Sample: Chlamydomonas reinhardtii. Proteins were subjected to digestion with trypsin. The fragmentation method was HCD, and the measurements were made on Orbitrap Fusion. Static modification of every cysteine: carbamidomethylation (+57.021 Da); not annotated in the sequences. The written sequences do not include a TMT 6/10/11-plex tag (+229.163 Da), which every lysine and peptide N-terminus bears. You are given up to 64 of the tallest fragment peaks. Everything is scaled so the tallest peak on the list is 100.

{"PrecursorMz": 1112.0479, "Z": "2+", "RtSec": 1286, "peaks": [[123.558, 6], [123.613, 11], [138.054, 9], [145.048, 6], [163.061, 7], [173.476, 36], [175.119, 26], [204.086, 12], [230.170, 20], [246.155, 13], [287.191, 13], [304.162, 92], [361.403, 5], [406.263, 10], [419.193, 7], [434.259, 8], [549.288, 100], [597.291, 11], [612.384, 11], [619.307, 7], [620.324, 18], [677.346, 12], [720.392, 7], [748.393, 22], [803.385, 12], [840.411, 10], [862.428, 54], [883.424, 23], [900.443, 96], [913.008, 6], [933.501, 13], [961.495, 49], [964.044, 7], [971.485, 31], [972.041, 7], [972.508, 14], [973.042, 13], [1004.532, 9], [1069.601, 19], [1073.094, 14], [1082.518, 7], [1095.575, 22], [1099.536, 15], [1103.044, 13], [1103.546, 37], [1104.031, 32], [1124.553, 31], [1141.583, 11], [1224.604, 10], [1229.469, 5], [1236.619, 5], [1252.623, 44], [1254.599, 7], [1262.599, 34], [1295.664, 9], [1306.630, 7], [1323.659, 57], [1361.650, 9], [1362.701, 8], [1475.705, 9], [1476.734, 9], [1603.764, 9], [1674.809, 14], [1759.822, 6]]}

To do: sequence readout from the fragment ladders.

Precursor m/z = 1112.0479, charge = 2+, neutral mass = 2222.081 Da.

y series, C-terminal end first, starting from the mass of water plus a proton (19.018):
y1 175.119: +156.101 = R
y2 304.162: +129.043 = E
y3 419.193: +115.031 = D
y5 619.307: +200.114 = possibly L/I + S, or T + V
y7 803.385: +184.078 = possibly P + S
y8 900.443: +97.058 = P
y9 971.485: +71.042 = A
y10 1099.536: +128.051 = Q
y11 1262.599: +163.063 = Y
y12 1361.650: +99.051 = V
y13 1475.705: +114.055 = N
y? 1603.764: +128.059 = possibly Q, or A + G
y? 1674.809: +71.045 = A
Remainder from the last y ion to MH+: 548.28 = a gap, left open

b series, N-terminal end first, starting from the mass of a proton (1.007):
b1 287.191: +286.184 = G with the terminal +229.16
b2 434.259: +147.068 = F
b3 549.288: +115.029 = D
b4 620.324: +71.036 = A
b5 677.346: +57.022 = G
b6 748.393: +71.047 = A
b7 862.428: +114.035 = N
b8 961.495: +99.067 = V
b9 1124.553: +163.058 = Y
b10 1252.623: +128.070 = Q
b11 1323.659: +71.036 = A

Result: GFDAGANVYQAP(184.078 Da)(200.114 Da)DER, incomplete where a mass is shown.

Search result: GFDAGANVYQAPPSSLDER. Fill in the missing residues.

184.078 = PS (calculated 184.085)
200.114 = SL (calculated 200.116)
The whole peptide comes to 2222.081 Da, against 2222.081 measured.

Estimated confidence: almost certain
Peak identities: 175.119 (y1); 304.162 (y2); 419.193 (y3); 619.307 (y5); 803.385 (y7); 900.443 (y8); 971.485 (y9); 1099.536 (y10); 1262.599 (y11); 1361.650 (y12); 1475.705 (y13); 1603.764 (y15); 1674.809 (y16); 287.191 (b1); 434.259 (b2); 549.288 (b3); 620.324 (b4); 677.346 (b5); 748.393 (b6); 862.428 (b7); 961.495 (b8); 1124.553 (b9); 1252.623 (b10); 1323.659 (b11); 883.424 (y8-NH3); 1082.518 (y10-NH3); 1306.630 (b11-NH3); 406.263 (a2); 720.392 (a6); 933.501 (a8); 1295.664 (a11); 1103.044 (prec-H2O²⁺); 1103.546 (prec-NH3²⁺); 597.291 (int PPSSLD); 230.170 (whole tag)